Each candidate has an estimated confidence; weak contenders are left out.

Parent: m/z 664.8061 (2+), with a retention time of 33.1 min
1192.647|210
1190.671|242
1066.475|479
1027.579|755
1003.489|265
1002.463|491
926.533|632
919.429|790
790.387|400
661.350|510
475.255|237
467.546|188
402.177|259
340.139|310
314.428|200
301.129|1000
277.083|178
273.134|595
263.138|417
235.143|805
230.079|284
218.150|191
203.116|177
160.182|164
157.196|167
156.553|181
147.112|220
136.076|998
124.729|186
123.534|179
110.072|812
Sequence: VYM(ox)EESVQEAK [0.99]
Mods: oxidation on M3
Formula: C56H89N13O22S
Share of listed intensity explained: 42%
Neutral mass: 1327.598 Da
Peak annotations: 136.08 -> immonium Y, 147.11 -> y1, 218.15 -> y2, 235.14 -> a2, 263.14 -> b2, 277.08 -> int. M(ox)E, 475.26 -> y4, 661.35 -> y6, 790.39 -> y7, 919.43 -> y8, 1066.48 -> y9

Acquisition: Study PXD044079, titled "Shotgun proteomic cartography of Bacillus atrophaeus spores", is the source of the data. Sample organism: Bacillus atrophaeus ATCC 9372. Conditions of this sample: strain: ATCC 9372; material: spores; extract: SDS-PAGE single band, trypsin digest. Cleaved with trypsin. Which instrument? Q Exactive HF.